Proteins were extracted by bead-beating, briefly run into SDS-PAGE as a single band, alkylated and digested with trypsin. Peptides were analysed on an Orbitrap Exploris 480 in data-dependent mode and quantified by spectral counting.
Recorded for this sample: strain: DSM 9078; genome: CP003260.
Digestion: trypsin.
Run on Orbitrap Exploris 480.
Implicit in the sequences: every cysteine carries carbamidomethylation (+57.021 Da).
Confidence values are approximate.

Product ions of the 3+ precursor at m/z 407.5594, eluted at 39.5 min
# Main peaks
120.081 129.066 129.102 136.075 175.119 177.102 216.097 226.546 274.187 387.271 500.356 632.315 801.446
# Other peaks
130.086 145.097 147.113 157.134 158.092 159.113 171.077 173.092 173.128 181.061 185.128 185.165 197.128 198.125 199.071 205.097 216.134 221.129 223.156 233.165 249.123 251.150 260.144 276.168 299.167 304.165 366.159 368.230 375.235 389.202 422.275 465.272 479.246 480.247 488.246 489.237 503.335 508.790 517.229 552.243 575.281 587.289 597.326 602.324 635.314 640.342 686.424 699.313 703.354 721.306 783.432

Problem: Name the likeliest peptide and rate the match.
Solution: GFSKDGELLVR
Confidence: 99%

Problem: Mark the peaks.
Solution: y1 175.119; y2 274.187; y3 387.271; y4 500.356; y6 686.424; y7 801.446; y8(2+) 465.272; y9(2+) 508.790; b2 205.097; y1-NH3 158.092; y7-H2O 783.432; a2 177.102; immonium F 120.081

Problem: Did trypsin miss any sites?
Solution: 1; cleavage was missed after K4.

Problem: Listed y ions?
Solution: y1, y2, y3, y4, y6, y7, y8 and y9.

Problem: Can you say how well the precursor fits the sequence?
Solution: Compared with the calculated m/z (407.5593), the error amounts to +0.2 ppm.

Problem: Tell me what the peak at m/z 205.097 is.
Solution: mz=205.097; ion=b2; description=the first 2 residues (GF), charge 1+